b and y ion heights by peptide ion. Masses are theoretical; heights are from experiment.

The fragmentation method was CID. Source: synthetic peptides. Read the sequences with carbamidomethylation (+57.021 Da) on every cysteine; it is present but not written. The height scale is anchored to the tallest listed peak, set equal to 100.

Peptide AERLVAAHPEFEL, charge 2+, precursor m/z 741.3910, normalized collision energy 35
261.145	1 <y2>
320.692	1 <b6^2+>
356.211	1 <b7^2+>
357.188	1 <b3>
386.187	1 <y6^2+>
408.213	3 <y3>
424.741	5 <b8^2+>
457.224	1 <y8^2+>
470.272	1 <b4>
473.267	1 <b9^2+>
506.759	1 <y9^2+>
537.788	28 <b10^2+>
563.301	1 <y10^2+>
569.341	6 <b5>
611.322	27 <b11^2+>
634.308	52 <y5>
640.378	7 <b6>
641.351	6 <y11^2+>
675.844	76 <b12^2+>
711.415	18 <b7>
771.367	8 <y6>
842.404	4 <y7>
848.474	100 <b8>
913.441	6 <y8>
945.526	1 <b9>
1012.510	1 <y9>
1074.569	3 <b10>
1125.594	1 <y10>
1221.637	1 <b11>
1281.695	1 <y11>
1350.680	1 <b12>

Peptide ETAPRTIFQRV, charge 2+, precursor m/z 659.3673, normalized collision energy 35
231.098	1 <b2>
274.187	1 <y2>
278.148	1 <b5^2+>
302.135	1 <b3>
331.703	1 <y5^2+>
382.227	1 <y6^2+>
385.214	2 <b7^2+>
399.187	1 <b4>
402.246	2 <y3>
460.277	1 <y7^2+>
508.804	8 <y8^2+>
544.322	4 <y9^2+>
549.314	6 <y4>
555.289	2 <b5>
594.846	100 <y10^2+>
600.828	64 <b10^2+>
662.398	1 <y5>
763.446	8 <y6>
769.420	4 <b7>
916.489	5 <b8>
1016.600	1 <y8>
1044.547	6 <b9>
1087.637	1 <y9>
1188.685	1 <y10>
1200.648	1 <b10>

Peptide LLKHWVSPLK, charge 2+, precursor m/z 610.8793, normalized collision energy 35
227.175	2 <b2>
260.197	2 <y2>
272.179	3 <y5^2+>
355.270	5 <b3>
357.250	15 <y3>
365.218	1 <y6^2+>
389.242	1 <b6^2+>
432.758	1 <b7^2+>
433.748	17 <y7^2+>
444.282	27 <y4>
481.285	3 <b8^2+>
492.329	6 <b4>
497.795	44 <y8^2+>
537.827	12 <b9^2+>
543.350	17 <y5>
554.337	18 <y9^2+>
678.409	10 <b5>
729.429	46 <y6>
777.477	24 <b6>
864.509	15 <b7>
866.488	100 <y7>
961.562	1 <b8>
994.583	17 <y8>
1074.646	16 <b9>
1107.667	1 <y9>

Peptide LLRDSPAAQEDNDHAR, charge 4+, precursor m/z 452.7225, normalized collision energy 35
128.410	1 <y3^3+>
175.119	1 <y1>
192.111	1 <y3^2+>
192.142	1 <b3^2+>
227.175	2 <b2>
243.109	1 <y6^3+>
246.156	1 <y2>
249.625	1 <y4^2+>
249.655	1 <b4^2+>
293.171	2 <b5^2+>
306.646	3 <y5^2+>
328.809	10 <y8^3+>
341.698	14 <b6^2+>
352.488	18 <y9^3+>
364.160	14 <y6^2+>
376.167	1 <y10^3+>
377.216	26 <b7^2+>
383.215	2 <y3>
383.277	2 <b3>
408.518	20 <y11^3+>
412.735	25 <b8^2+>
428.681	25 <y7^2+>
437.529	4 <y12^3+>
475.871	1 <y13^3+>
476.764	8 <b9^2+>
492.710	43 <y8^2+>
498.242	1 <y4>
498.303	1 <b4>
521.578	5 <b14^3+>
528.229	100 <y9^2+>
541.285	6 <b10^2+>
545.257	1 <b15^3+>
563.747	22 <y10^2+>
565.600	22 <y15^3+>
598.799	1 <b11^2+>
612.274	7 <y11^2+>
612.285	7 <y5>
655.790	3 <y12^2+>
655.820	3 <b12^2+>
713.303	2 <y13^2+>
713.334	2 <b13^2+>
727.312	1 <y6>
753.425	12 <b7>
824.462	3 <b8>
847.896	1 <y15^2+>
856.354	1 <y7>
952.521	1 <b9>
984.413	1 <y8>